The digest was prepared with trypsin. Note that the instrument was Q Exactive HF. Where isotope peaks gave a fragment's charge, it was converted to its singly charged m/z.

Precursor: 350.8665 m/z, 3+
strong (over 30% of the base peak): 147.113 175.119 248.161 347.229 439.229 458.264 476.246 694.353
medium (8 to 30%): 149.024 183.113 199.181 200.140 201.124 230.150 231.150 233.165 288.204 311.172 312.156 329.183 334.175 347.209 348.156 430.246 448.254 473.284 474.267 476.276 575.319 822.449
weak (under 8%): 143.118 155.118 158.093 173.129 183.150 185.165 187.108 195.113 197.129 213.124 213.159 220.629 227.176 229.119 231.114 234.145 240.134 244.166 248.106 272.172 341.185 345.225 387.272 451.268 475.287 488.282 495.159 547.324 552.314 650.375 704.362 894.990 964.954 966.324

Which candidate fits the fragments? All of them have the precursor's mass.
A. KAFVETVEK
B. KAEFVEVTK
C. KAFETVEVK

Answer: B, KAEFVEVTK. b and y ion matches: 5 for A, 9 for B and 4 for C.

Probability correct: 99%
Labelled peaks:
y1	147.113
int. VT-CO	173.129
b2-NH3	183.113
b2	200.140
int. VT	201.124
int. VE	229.119
y2-H2O	230.150
y2	248.161
b3-H2O	311.172
b3-NH3	312.156
b3	329.183
y3	347.229
int. AEF	348.156
a4	448.254
y4-H2O	458.264
b4	476.246
y4	476.276
a5	547.324
b5	575.319
b6	704.362